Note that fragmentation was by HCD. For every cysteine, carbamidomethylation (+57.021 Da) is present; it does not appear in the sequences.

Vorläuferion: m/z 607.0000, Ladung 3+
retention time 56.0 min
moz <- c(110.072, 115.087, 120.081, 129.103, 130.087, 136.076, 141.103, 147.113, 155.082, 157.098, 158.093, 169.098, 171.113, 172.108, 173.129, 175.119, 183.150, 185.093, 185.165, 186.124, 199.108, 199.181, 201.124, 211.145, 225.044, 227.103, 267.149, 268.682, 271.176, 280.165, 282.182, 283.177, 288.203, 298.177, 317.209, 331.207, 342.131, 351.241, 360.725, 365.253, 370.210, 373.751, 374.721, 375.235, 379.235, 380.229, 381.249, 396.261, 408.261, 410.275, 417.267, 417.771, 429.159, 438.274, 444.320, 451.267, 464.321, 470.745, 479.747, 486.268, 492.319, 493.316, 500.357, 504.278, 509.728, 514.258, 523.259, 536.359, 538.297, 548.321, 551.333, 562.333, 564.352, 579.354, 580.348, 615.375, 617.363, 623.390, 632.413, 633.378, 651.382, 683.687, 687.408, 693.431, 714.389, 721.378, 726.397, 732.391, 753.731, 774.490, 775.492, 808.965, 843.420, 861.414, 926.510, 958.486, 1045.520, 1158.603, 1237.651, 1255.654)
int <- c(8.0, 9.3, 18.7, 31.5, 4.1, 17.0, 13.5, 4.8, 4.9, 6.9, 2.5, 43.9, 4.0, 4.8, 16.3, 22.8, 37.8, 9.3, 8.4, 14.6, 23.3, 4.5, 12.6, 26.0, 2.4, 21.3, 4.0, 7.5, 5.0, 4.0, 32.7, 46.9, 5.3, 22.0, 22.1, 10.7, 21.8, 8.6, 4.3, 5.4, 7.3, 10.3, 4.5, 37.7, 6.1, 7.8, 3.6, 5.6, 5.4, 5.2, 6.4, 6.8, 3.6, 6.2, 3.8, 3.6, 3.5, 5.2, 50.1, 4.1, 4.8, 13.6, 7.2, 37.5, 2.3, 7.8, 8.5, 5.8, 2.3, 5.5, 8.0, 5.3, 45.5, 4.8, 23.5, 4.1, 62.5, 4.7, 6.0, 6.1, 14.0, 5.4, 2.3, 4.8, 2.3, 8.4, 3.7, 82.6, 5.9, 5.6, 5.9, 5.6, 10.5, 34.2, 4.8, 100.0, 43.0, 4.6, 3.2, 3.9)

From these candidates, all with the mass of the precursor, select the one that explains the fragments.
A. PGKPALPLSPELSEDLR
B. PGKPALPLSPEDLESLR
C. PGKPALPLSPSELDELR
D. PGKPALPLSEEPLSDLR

B (PGKPALPLSPEDLESLR). For the b and y ions, the match counts are 16 for A, 19 for B, 15 for C and 15 for D.

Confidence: 90%
Fragment assignments: internal-PA-CO 141.103, b2 155.082, internal-SP-CO 157.098, y1-NH3 158.093, internal-PA 169.098, internal-LS-CO 173.129, y1 175.119, internal-LP-CO 183.150, internal-SP 185.093, internal-GK 186.124, internal-PE-CO 199.108, internal-LS 201.124, internal-LP 211.145, internal-PE 227.103, y2-NH3 271.176, internal-PLS-H2O 280.165, internal-PAL 282.182, b3 283.177, y2 288.203, internal-PLS 298.177, b7^2 331.207, internal-PED 342.131, y3 375.235, b8-NH3^2 379.235, b4 380.229, internal-KPAL 410.275, internal-SPED 429.159, b5 451.267, y8-H2O^2 470.745, y8^2 479.747, y4-H2O 486.268, internal-PALPL 492.319, y4 504.278, y9-H2O^2 514.258, y9^2 523.259, a6 536.359, b6 564.352, internal-PALPLS 579.354, y5 617.363, y6 732.391, b8 774.490, y7-H2O 843.420, y8 958.486, y9 1045.520, y10 1158.603, y11-H2O 1237.651, y11 1255.654